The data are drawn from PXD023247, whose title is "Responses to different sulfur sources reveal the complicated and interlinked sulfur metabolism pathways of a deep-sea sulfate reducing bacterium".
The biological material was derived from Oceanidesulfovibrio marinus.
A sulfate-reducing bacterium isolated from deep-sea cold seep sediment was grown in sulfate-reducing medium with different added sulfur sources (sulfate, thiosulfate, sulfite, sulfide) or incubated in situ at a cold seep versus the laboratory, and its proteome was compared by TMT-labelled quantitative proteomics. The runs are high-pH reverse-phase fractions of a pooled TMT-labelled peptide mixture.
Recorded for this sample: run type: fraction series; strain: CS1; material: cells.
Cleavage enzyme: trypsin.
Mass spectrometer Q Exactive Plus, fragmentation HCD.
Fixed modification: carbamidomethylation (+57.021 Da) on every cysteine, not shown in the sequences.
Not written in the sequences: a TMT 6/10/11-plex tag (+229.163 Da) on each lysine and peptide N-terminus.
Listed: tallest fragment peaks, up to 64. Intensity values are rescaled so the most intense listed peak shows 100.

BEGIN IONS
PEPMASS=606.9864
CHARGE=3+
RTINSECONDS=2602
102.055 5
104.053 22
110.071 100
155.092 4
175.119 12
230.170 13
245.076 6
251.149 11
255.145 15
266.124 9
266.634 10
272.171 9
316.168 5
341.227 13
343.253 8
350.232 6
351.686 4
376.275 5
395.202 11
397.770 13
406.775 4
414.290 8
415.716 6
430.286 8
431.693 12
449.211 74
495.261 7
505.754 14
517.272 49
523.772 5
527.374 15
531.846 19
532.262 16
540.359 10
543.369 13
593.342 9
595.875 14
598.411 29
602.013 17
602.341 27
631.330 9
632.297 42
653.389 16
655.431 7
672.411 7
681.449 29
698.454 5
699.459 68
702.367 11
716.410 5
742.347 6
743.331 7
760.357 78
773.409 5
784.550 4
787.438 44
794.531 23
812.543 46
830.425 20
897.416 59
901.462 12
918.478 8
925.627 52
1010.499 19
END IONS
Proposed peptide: SLLEDMAGAAVHGYR (firm)
Modifications: only the fixed ones
Theoretical neutral mass: 1817.9297 Da
Precursor error: +4.2 ppm
Matched intensity: 28%
Backbone bonds with an ion: 12 of 14
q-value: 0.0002
Protein: DUF3473 domain-containing protein (DQK91_12425, A0A6P1ZJR9)
Measured neutral mass: 1817.937 Da
Fragment matches:
110.071 → immonium H
787.438 → b5
104.053 → immonium M
830.425 → y8
532.262 → y4
543.369 → b3
230.170 → cleaved tag
175.119 → y1
901.462 → y9
702.367 → y6
395.202 → y3
266.634 → y4²⁺
631.330 → y5
430.286 → b2
918.478 → b6
672.411 → b4
415.716 → y8²⁺
773.409 → y7
102.055 → immonium E
316.168 → y5²⁺
351.686 → y6²⁺